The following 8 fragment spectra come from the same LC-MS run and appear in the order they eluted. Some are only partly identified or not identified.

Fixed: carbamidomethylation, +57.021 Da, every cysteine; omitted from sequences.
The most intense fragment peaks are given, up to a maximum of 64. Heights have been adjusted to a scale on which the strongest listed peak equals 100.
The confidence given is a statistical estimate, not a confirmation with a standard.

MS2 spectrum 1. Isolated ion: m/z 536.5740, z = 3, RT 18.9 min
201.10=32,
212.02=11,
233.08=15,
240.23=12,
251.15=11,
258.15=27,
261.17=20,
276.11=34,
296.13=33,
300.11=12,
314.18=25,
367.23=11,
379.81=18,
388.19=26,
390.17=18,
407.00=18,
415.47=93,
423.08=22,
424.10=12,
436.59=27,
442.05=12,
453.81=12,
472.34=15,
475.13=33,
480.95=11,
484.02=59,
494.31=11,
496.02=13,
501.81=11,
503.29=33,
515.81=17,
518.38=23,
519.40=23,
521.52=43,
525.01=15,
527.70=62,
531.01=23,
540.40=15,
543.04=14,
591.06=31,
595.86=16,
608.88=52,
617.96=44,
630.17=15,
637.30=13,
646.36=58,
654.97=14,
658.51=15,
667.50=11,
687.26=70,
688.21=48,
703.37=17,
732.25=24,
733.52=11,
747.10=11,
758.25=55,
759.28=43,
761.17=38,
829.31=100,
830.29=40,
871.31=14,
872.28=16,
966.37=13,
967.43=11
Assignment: none found

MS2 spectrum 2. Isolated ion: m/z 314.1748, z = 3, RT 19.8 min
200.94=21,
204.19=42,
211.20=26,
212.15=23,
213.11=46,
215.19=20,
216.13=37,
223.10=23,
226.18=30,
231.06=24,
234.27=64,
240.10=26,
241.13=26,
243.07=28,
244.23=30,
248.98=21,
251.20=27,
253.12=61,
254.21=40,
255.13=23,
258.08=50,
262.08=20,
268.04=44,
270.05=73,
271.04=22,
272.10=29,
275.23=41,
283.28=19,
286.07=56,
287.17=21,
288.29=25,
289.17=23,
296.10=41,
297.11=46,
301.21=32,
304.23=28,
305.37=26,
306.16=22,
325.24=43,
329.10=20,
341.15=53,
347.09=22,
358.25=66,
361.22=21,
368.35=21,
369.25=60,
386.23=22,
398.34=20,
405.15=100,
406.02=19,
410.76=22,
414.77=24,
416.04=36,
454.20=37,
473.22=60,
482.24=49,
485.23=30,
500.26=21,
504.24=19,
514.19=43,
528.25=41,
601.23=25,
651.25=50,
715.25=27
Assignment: unidentified

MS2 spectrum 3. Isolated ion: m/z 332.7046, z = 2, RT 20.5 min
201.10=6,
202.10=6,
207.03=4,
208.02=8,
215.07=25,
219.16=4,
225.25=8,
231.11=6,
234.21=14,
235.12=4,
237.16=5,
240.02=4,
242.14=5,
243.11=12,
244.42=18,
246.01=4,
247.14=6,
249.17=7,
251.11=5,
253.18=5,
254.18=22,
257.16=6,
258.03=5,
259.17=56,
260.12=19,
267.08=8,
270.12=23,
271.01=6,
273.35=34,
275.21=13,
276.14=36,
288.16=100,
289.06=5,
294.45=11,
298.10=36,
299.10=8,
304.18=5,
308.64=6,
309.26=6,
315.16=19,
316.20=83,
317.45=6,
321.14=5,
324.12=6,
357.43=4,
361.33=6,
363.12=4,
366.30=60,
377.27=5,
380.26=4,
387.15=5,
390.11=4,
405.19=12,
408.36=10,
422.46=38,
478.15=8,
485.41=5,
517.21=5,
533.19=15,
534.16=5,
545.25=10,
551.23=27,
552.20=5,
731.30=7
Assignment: none found

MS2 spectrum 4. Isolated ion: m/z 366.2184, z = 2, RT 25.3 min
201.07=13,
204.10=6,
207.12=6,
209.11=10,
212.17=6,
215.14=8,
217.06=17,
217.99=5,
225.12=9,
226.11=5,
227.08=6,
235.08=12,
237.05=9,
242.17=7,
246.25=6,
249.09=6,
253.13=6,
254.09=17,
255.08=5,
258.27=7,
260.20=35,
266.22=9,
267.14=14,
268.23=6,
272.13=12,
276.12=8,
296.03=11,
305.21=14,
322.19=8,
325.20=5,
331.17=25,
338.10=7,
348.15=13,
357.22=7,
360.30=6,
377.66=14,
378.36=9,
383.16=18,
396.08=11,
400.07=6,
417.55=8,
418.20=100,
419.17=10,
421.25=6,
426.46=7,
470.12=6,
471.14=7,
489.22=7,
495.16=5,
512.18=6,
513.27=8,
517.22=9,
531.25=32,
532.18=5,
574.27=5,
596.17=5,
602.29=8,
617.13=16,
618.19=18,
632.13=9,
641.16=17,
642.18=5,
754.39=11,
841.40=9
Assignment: EALSALK
ID confidence: fairly confident
Calculated mass: 730.4225 Da
Bonds covered: 5 of 6
Order not shown by the fragments: L6-K7
Interpreted peaks: 201.07: b2 | 242.17: y2-H2O | 260.20: y2 | 266.22: y5^2 | 296.03: b3-H2O | 331.17: y3 | 357.22: p-H2O^2 | 383.16: b4-H2O | 418.20: y4 | 419.17: y4 M+1 | 513.27: y5-H2O | 531.25: y5 | 532.18: y5 M+1 | 602.29: y6

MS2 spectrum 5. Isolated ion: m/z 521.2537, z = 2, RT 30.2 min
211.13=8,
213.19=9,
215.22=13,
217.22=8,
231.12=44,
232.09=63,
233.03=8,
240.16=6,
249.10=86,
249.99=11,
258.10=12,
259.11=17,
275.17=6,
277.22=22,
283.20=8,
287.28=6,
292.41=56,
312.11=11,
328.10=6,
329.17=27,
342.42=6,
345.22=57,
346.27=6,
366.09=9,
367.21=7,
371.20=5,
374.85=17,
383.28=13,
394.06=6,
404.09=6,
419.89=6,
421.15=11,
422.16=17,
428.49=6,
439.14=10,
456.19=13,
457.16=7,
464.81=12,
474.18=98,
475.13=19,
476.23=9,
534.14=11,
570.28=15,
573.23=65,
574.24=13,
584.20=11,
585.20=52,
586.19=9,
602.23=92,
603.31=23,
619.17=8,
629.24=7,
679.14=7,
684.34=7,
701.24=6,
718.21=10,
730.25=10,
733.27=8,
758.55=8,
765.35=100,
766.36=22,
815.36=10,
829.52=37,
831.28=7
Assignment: EFYQEIGR
ID confidence: fairly confident
Calculated mass: 1040.4927 Da
Bonds covered: 5 of 7
Order not shown by the fragments: E1-F2, G7-R8
Interpreted peaks: 232.09: y2 | 249.10: a2 | 259.11: b2-H2O | 277.22: b2 | 328.10: y3-NH3 | 345.22: y3 | 383.28: y6^2 | 422.16: b3-H2O | 456.19: y4-H2O | 474.18: y4 | 475.13: y4 M+1 | 602.23: y5 | 603.31: y5 M+1 | 679.14: b5-H2O | 765.35: y6 | 766.36: y6 M+1

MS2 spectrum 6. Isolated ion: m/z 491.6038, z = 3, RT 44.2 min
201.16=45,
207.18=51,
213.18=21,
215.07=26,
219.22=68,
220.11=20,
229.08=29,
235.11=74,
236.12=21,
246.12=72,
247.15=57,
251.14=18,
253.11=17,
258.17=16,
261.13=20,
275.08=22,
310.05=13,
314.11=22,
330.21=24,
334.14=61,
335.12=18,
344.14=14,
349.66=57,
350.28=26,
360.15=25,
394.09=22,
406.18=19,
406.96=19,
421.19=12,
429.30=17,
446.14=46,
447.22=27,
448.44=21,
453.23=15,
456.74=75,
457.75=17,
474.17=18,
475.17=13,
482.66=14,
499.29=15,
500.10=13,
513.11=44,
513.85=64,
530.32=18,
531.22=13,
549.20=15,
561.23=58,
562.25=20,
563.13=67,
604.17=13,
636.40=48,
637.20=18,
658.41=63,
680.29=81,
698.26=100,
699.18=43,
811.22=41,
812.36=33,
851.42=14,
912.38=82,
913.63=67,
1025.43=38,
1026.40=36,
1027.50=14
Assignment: ISFVITIHDAEAR via the M+1 peak
ID confidence: fairly confident
Calculated mass: 1470.7831 Da
Bonds covered: 11 of 12
Order not shown by the fragments: A12-R13
Interpreted peaks: 201.16: b2 | 229.08: y2-NH3 | 246.12: y2 | 330.21: b3-H2O | 349.66: y6^2 | 406.18: y7^2 | 446.14: y4 | 456.74: y8^2 or b8^2 | 513.11: y9^2 | 513.85: b9^2 | 549.20: b10^2 | 561.23: y5 | 562.25: y5 M+1 | 563.13: y10^2 | 636.40: y11^2 | 680.29: y12^2 | 698.26: y6 | 699.18: y6 M+1 | 811.22: y7 | 912.38: y8 | 1025.43: y9

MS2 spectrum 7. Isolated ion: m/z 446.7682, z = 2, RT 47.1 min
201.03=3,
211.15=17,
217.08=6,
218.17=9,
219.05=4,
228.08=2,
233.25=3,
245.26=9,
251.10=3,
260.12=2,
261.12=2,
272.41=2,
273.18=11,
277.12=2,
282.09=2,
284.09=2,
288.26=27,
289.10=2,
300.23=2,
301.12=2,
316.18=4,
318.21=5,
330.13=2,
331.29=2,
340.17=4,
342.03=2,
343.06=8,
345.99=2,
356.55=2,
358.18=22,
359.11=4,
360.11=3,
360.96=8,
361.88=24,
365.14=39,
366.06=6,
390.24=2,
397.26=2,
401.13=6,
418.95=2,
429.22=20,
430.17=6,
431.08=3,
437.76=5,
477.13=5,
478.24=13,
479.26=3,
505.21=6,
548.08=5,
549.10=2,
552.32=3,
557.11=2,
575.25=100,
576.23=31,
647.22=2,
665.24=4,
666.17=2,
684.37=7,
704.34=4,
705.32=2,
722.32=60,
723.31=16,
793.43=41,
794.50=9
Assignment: VAFPIFAK
ID confidence: fairly confident
Calculated mass: 891.5218 Da
Bonds covered: 6 of 7
Order not shown by the fragments: A7-K8
Interpreted peaks: 201.03: y2-NH3 | 218.17: y2 | 288.26: y5^2 | 318.21: b3 | 361.88: y6^2 | 365.14: y3 | 366.06: y3 M+1 | 437.76: p-H2O^2 | 478.24: y4 | 479.26: y4 M+1 | 575.25: y5 | 576.23: y5 M+1 | 704.34: y6-H2O | 722.32: y6 | 723.31: y6 M+1 | 793.43: y7 | 794.50: y7 M+1

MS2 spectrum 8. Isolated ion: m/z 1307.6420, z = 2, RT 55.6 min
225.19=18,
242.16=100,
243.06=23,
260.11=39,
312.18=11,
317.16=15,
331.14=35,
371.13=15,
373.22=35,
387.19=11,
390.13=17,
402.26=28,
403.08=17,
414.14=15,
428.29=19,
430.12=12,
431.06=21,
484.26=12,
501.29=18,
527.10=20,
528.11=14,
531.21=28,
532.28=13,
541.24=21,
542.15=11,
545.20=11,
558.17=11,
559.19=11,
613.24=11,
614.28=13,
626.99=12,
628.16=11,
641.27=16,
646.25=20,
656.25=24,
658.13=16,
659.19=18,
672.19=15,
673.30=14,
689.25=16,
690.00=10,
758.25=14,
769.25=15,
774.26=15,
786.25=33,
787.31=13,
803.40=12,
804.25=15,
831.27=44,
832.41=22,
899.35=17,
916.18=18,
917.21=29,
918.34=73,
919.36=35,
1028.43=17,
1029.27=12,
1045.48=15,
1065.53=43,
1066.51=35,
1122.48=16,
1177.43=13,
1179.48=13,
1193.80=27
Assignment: no peptide assigned

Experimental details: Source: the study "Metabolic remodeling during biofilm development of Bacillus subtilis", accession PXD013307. In terms of species, the sample is from Bacillus subtilis subsp. subtilis NCIB 3610 = ATCC 6051 = DSM 10. Time-resolved study of metabolic remodeling during pellicle biofilm development in Bacillus subtilis, combining metabolomics, transcriptomics and proteomics. Biofilm cells were sampled at time points from 8 to 32 hours of growth; these runs are proteomic analyses of late biofilm time points. Conditions of this sample: strain: NCIB 3610; material: pellicle biofilm cells; time: 28 h. Digestion: trypsin. How were the ions fragmented? By HCD. Expect fragment mass errors of up to 0.5 m/z.